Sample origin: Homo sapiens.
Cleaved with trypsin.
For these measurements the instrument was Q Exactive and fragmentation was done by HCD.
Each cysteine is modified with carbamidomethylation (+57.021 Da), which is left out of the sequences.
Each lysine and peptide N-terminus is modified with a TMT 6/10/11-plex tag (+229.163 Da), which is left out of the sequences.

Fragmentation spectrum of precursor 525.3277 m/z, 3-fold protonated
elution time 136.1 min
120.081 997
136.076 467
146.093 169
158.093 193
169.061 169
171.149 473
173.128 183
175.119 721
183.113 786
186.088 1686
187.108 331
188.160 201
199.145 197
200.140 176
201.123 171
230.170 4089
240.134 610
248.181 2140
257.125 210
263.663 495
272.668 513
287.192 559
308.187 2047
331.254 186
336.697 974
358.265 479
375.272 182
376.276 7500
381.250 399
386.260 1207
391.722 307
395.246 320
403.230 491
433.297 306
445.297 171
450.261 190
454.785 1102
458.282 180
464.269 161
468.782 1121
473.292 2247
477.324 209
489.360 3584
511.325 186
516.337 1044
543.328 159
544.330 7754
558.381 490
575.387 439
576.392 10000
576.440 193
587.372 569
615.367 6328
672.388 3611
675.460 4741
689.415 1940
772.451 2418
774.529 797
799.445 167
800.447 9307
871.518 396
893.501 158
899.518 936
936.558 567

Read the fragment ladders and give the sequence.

The precursor ion at m/z 525.3277 carries charge 3+, so its neutral mass is 1572.961 Da.

Stepping through the y ions from the C-terminus, beginning from water plus a proton (19.018):
y1 376.276: +357.258 = K(+229.16)
y2 489.360: +113.084 = L/I
y3 576.392: +87.032 = S
y4 675.460: +99.068 = V
y5 774.529: +99.069 = V
Whole peptide (MH+) minus the last y ion: 799.44 = a stretch that the mass alone does not identify

b series, read from the N-terminus, starting from a proton (1.007):
b1 287.192: +286.185 = G with the terminal +229.16
b2 386.260: +99.068 = V
b3 473.292: +87.032 = S
b4 544.330: +71.038 = A
b5 615.367: +71.037 = A
b6 672.388: +57.021 = G
b7 800.447: +128.059 = Q
b8 899.518: +99.071 = V

GVSAAGQVVSLK matches; calculated mass 1572.960 Da. The mass differences alone cannot distinguish L from I.

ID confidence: 0.99
Peak assignments: {"y1": 376.276, "y2": 489.360, "y3": 576.392, "y4": 675.460, "y5": 774.529, "b1": 287.192, "b2": 386.260, "b3": 473.292, "b4": 544.330, "b5": 615.367, "b6": 672.388, "b7": 800.447, "b8": 899.518, "y3-18": 558.381, "a2": 358.265, "a3": 445.297, "a4": 516.337, "a5": 587.372, "a7": 772.451, "a8": 871.518, "internal GQ-28": 158.093, "internal VV-28": 171.149, "internal SL-28": 173.128, "internal SL-18": 183.113, "internal GQ": 186.088, "internal VS": 187.108, "internal VV": 199.145, "internal SL": 201.123, "internal AGQ": 257.125, "cleaved tag": 230.170}